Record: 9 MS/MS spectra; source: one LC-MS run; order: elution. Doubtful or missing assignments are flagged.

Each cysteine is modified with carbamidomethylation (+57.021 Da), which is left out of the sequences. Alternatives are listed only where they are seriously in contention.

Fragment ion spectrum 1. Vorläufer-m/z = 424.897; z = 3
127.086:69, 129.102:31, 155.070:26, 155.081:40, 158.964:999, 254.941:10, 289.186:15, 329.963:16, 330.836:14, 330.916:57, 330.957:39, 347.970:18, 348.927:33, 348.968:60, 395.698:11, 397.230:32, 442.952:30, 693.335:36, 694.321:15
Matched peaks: none made
Possible identities: not identified
Neutral mass: 1271.669 Da

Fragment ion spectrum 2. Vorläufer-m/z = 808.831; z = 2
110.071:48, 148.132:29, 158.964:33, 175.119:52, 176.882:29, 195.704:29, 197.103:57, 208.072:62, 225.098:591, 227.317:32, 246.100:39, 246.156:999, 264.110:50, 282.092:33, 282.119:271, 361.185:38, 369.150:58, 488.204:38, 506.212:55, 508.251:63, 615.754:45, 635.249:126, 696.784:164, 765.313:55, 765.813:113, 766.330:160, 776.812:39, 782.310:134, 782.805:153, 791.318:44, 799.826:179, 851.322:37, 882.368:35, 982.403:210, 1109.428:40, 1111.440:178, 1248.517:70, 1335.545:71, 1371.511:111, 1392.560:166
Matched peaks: none made
Possible identities: not identified
Neutral mass: 1615.647 Da

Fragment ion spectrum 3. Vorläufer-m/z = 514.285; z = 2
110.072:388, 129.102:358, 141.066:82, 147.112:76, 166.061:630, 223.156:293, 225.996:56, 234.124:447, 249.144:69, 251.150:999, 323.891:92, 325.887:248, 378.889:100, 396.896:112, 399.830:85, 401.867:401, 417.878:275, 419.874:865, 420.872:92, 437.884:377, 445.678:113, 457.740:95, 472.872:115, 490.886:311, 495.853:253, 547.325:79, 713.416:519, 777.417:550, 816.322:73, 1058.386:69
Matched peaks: none made
Possible identities: no reliable match
Neutral mass: 1026.555 Da

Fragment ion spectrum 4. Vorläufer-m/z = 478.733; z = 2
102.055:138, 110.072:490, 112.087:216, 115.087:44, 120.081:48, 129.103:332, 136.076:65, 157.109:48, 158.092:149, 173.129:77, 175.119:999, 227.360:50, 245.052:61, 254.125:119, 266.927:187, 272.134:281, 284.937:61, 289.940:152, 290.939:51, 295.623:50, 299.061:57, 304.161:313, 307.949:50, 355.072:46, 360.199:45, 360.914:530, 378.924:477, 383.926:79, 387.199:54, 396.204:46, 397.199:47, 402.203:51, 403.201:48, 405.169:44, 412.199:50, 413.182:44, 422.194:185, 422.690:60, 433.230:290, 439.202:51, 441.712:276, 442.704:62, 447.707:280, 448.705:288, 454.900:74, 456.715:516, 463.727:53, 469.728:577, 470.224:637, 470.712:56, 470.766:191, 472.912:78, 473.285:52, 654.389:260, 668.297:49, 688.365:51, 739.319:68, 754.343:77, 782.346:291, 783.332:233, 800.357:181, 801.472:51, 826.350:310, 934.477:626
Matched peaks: 175.12 y1, 470.22 precursor-NH3++, 469.73 precursor-H2O++, 110.07 imm. H, 304.16 y2, 782.35 b6, 783.33 y6-NH3, 112.09 imm. R-NH3, 800.36 y6, 158.09 y1-NH3, 102.06 imm. E, 387.20 b3, 157.11 y1-H2O
Possible identities: {"RETEHER": "45%", "other": "55%"}
Neutral mass: 955.451 Da

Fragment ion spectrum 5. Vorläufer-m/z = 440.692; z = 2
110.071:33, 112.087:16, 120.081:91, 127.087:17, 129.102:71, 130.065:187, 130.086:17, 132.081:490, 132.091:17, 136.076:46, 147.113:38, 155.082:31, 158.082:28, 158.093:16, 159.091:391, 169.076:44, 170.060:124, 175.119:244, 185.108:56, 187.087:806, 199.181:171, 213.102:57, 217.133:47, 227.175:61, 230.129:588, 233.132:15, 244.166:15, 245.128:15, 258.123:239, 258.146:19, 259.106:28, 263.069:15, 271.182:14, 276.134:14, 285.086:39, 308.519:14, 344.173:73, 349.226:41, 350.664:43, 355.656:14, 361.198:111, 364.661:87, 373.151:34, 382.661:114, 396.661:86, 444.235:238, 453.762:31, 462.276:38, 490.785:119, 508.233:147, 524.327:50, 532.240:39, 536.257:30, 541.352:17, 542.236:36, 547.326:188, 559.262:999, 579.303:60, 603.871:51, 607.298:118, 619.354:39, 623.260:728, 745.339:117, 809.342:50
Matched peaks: none made
Possible identities: no confident match
Neutral mass: 879.369 Da

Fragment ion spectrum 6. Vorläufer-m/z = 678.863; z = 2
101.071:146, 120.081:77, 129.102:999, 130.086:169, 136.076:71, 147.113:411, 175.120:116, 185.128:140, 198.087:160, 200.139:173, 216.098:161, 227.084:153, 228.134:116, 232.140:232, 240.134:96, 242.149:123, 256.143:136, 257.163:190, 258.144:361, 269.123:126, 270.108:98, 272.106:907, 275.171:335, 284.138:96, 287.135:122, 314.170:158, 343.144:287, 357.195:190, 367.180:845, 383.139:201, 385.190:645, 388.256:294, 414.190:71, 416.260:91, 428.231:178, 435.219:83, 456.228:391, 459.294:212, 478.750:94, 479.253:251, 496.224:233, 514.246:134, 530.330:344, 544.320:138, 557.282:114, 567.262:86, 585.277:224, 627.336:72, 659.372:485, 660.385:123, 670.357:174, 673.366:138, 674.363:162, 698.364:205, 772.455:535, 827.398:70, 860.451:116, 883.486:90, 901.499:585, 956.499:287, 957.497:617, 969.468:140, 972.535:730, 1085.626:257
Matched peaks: 129.10 y1-H2O, 659.37 y6, 147.11 y1, 530.33 y5, 459.29 y4, 698.36 b6, 670.36 precursor-NH3++, 130.09 y1-NH3, 101.07 imm. Q, 827.40 b7
Possible identities: {"GQQRVEEAPSKK": "65%", "other": "35%"}
Neutral mass: 1355.711 Da

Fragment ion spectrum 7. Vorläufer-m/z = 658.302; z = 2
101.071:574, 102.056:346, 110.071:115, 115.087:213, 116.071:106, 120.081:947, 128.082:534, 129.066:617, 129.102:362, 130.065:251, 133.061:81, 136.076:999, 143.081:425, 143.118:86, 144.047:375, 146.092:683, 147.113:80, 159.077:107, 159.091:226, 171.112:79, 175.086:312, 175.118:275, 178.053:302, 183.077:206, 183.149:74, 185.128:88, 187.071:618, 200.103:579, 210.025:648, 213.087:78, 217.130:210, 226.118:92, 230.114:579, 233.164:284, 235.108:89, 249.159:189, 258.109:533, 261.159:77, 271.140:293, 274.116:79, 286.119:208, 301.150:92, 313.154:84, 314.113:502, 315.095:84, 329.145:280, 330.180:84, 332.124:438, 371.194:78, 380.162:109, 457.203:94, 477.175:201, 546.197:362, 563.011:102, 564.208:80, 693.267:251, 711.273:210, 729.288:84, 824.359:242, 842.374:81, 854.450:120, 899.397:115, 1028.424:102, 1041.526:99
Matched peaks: none made
Possible identities: none found
Neutral mass: 1314.589 Da

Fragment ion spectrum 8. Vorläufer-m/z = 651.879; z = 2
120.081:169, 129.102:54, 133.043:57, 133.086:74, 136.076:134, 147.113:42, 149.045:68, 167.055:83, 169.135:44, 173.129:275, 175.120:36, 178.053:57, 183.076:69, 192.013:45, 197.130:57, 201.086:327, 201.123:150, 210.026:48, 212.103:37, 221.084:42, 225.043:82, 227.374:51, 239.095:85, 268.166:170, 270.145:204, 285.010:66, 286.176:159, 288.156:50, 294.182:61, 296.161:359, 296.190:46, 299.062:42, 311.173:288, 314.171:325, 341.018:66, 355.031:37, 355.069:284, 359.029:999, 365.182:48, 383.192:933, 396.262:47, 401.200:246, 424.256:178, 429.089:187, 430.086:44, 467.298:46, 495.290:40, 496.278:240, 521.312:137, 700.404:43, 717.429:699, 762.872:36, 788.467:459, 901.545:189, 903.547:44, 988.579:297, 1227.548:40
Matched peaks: none made
Possible identities: none found
Neutral mass: 1301.743 Da

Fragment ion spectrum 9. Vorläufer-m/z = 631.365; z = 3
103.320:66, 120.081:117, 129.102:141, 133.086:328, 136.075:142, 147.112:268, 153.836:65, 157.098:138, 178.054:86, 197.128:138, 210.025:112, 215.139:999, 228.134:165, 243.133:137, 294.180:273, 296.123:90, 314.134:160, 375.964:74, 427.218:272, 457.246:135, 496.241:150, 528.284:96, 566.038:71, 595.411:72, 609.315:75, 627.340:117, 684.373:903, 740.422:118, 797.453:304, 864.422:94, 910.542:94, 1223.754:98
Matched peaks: none made
Possible identities: no peptide assigned
Neutral mass: 1891.073 Da

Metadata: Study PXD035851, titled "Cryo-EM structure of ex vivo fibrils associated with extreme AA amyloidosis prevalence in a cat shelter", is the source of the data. Organism: Felis catus. Conditions of this sample: strain: domestic short hair; material: kidney; health: AA amyloidosis with renal failure; setting: animal shelter. Digest: trypsin. For these measurements the instrument was Q Exactive and fragmentation was done by HCD.